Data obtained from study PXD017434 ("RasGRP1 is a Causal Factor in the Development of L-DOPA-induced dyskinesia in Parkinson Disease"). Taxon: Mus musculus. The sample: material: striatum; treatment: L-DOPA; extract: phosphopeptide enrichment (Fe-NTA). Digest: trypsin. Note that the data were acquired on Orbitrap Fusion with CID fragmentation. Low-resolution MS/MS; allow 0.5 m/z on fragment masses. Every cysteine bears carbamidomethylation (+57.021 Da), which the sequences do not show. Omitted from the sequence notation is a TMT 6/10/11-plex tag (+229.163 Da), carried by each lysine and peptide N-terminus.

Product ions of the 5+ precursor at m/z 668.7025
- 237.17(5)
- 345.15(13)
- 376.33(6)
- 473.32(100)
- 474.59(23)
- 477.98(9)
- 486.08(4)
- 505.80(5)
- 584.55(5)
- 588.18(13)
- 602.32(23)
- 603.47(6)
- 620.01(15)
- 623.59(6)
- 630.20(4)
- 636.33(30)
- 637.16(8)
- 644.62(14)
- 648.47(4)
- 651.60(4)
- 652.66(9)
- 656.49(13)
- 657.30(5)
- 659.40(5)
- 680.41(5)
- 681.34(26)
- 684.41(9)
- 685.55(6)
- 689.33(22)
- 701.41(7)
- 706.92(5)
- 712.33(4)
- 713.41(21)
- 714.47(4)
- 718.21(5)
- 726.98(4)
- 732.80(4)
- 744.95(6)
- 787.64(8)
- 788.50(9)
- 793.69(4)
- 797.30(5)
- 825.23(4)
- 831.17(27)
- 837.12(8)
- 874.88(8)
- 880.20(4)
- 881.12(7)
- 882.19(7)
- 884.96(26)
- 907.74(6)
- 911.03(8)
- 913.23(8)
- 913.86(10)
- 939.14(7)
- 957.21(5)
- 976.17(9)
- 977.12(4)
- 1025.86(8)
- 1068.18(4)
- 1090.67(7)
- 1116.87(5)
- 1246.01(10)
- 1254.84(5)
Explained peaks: 237.17 is y2++; 345.15 is b4++; 376.33 is y1; 473.32 is y2; 588.18 is b3; 602.32 is y3; 644.62 is b9++; 684.41 is y4-NH3; 689.33 is b4; 701.41 is y4; 939.14 is b14++; 1068.18 is b16++; 1090.67 is y7
Assignment: ETQTPLAT[Phospho]HQSEEDEEDEEMVEPK [65%] / ETQTPLATHQS[Phospho]EEDEEDEEMVEPK [25%] / ETQT[Phospho]PLATHQSEEDEEDEEMVEPK [5%]
The doubt is over which residue is modified.
Protein: Cytoplasmic dynein 1 intermediate chain 1 (Dync1i1, O88485) | Location: 152-175 | Neutral mass: 3338.476 Da